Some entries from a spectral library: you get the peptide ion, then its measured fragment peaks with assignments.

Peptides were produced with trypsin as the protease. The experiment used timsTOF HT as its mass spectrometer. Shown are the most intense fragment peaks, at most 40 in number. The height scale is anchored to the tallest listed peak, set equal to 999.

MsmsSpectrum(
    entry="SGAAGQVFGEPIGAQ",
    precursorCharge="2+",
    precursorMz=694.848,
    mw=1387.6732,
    peak_mz=[297.121, 344.156, 368.192, 383.173, 422.243, 472.207, 472.220, 480.184, 485.273, 498.197, 525.265, 552.279, 554.253, 562.228, 571.286, 579.252, 629.318, 643.345, 664.372, 671.339, 685.369, 689.327, 718.353, 726.306, 775.382, 793.410, 818.404, 886.411, 887.396, 892.469, 892.484, 904.414, 979.515, 989.512, 1005.539, 1114.557, 1171.585, 1242.611, 1371.648, 1387.733],
    i=[84, 66, 82, 64, 135, 70, 111, 134, 999, 120, 95, 121, 90, 80, 217, 164, 66, 96, 146, 216, 68, 63, 251, 98, 72, 384, 243, 115, 65, 130, 121, 418, 126, 186, 64, 155, 80, 96, 214, 91],
    label=["", "b5", "", "", "", "", "b6", "", "y5", "", "", "", "b7-17", "", "b7", "", "", "", "", "y7", "", "", "b8", "", "b9", "", "y8", "b10-18", "b10-17", "", "", "b10", "", "", "", "b12", "b13", "b14", "", ""]
)
Probability correct: 0.99

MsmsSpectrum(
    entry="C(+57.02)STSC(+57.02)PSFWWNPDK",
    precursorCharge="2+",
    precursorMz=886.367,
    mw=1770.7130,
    peak_mz=[314.175, 349.118, 359.191, 418.143, 420.137, 453.179, 460.150, 473.240, 487.167, 560.160, 578.165, 578.176, 594.803, 596.181, 659.317, 669.295, 754.335, 777.388, 845.389, 877.357, 879.361, 888.419, 927.340, 1069.533, 1079.504, 1176.544, 1176.568, 1336.566, 1478.713, 1611.693, 1735.713, 1751.715, 1754.734, 1769.945, 1771.725, 1772.891],
    i=[18, 29, 65, 18, 27, 29, 18, 75, 24, 75, 47, 49, 23, 65, 64, 21, 33, 18, 60, 58, 28, 31, 50, 19, 20, 191, 20, 33, 37, 44, 68, 67, 22, 112, 999, 60],
    label=["", "b3", "y3", "b4-18", "", "", "", "y4", "", "", "b5-18", "", "", "b5", "y5", "", "", "", "y6", "p-18^2+", "", "", "b8", "", "y8", "y9", "", "y10", "", "y13", "", "", "", "", "p", ""]
)
Probability correct: 0.99

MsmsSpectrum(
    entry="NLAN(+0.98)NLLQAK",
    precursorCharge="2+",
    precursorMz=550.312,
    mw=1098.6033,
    peak_mz=[228.136, 282.144, 299.177, 328.199, 328.205, 346.211, 355.233, 369.177, 386.201, 411.223, 414.202, 456.250, 459.293, 482.254, 482.266, 511.214, 541.302, 541.314, 572.379, 624.302, 638.308, 655.341, 686.417, 726.380, 755.436, 783.430, 784.415, 801.449, 801.474, 803.443, 854.471, 859.486, 872.484, 985.581, 995.548, 1065.562],
    i=[53, 42, 53, 62, 52, 156, 37, 31, 55, 72, 43, 58, 270, 74, 38, 47, 35, 37, 151, 30, 37, 126, 266, 108, 34, 122, 70, 695, 32, 32, 77, 84, 999, 46, 205, 162],
    label=["b2", "b3-17", "b3", "y3-18", "", "y3", "", "", "", "", "b4", "internal N(+0.98)NLL", "y4", "", "", "b5-17", "p-18^2+", "", "y5", "b6-17", "", "", "y6", "", "", "", "y7-17", "y7", "", "", "", "", "y8", "y9", "", ""]
)
Probability correct: 0.98

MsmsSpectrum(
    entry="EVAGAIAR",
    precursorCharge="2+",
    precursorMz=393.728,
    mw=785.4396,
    peak_mz=[229.130, 246.154, 246.161, 271.139, 282.145, 285.192, 313.185, 339.167, 359.240, 410.202, 417.243, 430.267, 430.278, 470.273, 487.298, 516.276, 558.336, 615.347, 657.404, 676.328],
    i=[15, 10, 11, 10, 27, 12, 25, 10, 141, 12, 12, 14, 137, 18, 603, 34, 999, 26, 40, 24],
    label=["y2-17", "y2", "", "", "b3-18", "", "internal AGAI", "b4-18", "y3", "b5-18", "", "", "y4", "y5-17", "y5", "", "y6", "", "y7", ""]
)
Probability correct: 0.99

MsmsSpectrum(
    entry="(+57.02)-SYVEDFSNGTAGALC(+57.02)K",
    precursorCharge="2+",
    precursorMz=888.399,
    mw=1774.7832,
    peak_mz=[280.128, 308.121, 308.127, 407.194, 420.225, 491.262, 511.302, 536.239, 548.286, 619.324, 651.249, 651.258, 651.269, 698.352, 720.378, 734.840, 764.336, 777.394, 780.309, 816.369, 827.397, 870.896, 878.939, 879.832, 885.370, 890.425, 978.450, 978.472, 1036.470, 1125.550, 1140.479, 1240.563, 1369.594, 1468.671, 1469.644, 1559.642, 1757.783, 1773.901, 1775.698, 1775.790],
    i=[69, 119, 189, 215, 108, 47, 123, 126, 206, 50, 68, 103, 167, 53, 58, 109, 50, 184, 86, 59, 48, 49, 55, 60, 95, 111, 159, 74, 78, 71, 44, 72, 122, 202, 62, 53, 215, 533, 97, 999],
    label=["a2", "", "b2", "b3", "y3", "y4", "", "b4", "y5", "y6", "", "b5", "", "", "y7", "y14^2+", "", "y8", "b6-18", "y15^2+", "", "", "", "", "b7", "", "", "y10", "", "y11", "", "y12", "y13", "y14", "b14", "", "", "", "", "p"]
)
Probability correct: 0.85